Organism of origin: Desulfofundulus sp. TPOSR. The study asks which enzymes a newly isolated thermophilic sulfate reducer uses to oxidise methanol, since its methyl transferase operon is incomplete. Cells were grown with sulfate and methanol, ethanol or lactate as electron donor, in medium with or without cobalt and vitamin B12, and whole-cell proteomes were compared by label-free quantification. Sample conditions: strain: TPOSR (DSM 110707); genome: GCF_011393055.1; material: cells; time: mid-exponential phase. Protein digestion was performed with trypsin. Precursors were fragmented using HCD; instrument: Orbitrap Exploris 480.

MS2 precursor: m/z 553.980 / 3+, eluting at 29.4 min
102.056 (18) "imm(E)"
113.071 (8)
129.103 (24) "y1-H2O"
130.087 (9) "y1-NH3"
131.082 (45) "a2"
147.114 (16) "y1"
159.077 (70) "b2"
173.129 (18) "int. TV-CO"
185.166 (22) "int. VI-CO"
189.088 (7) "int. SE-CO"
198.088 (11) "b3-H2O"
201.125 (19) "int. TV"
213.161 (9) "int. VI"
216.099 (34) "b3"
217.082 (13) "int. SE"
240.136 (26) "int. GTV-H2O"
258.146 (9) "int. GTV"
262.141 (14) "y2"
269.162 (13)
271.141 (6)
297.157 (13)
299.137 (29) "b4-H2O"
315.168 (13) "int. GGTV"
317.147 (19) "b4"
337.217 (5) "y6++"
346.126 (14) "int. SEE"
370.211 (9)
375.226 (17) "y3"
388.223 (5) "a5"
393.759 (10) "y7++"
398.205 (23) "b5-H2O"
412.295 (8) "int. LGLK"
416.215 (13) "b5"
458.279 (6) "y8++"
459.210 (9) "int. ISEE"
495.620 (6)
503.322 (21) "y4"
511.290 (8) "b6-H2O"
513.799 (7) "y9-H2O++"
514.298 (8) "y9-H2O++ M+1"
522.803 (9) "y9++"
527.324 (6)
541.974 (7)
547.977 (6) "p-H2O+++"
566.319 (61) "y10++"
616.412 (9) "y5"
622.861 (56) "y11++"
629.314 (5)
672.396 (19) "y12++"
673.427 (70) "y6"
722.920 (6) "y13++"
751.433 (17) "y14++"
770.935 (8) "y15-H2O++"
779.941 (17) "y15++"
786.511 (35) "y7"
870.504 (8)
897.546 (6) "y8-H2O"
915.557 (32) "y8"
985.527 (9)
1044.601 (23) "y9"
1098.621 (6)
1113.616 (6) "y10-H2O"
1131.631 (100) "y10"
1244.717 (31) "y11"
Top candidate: TGGTVISEELGLKLDK [99%]
Modifications: none; Elemental formula: C72H126N18O26; Theoretical neutral mass: 1658.9091 Da; Matched intensity: 92%; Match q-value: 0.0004